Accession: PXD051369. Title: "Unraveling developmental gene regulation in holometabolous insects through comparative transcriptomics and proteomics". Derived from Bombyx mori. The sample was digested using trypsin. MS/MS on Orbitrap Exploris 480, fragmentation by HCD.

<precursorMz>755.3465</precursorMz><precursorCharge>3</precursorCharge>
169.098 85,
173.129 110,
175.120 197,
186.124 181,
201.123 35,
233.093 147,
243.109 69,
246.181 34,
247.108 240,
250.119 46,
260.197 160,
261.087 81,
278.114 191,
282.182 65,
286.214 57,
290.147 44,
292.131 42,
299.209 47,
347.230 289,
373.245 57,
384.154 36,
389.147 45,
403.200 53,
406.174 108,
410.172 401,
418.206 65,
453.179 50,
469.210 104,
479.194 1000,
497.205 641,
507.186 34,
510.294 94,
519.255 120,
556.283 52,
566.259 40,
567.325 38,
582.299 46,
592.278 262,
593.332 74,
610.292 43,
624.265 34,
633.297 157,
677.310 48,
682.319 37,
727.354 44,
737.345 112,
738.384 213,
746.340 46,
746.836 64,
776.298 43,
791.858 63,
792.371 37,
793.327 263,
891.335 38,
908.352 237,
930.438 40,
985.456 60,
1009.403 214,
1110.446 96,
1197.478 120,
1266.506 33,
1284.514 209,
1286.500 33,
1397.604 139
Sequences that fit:
#1 YNQYLK[+57.0215]LSSTTDC[+57.0215]NTQDR	fairly high, 90%
Modifications: carbamidomethylation on K6 and carbamidomethylation on C13; Precursor mass error: +0.1 ppm; Matched intensity: 34%; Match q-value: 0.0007; Observed mass: 2263.018 Da
Fragment matches:
175.12  y1
290.15  y2
418.21  y3
519.26  y4
633.30  y5
793.33  y6
908.35  y7
1009.40  y8
1110.45  y9
1197.48  y10
1284.51  y11
1397.60  y12
791.86  y13^2+
278.11  b2
406.17  b3
682.32  b5
776.30  y6-NH3
891.34  y7-NH3
1266.51  y11-H2O
985.46  y16-NH3^2+
261.09  b2-NH3
389.15  b3-NH3
727.35  b12-H2O^2+
250.12  a2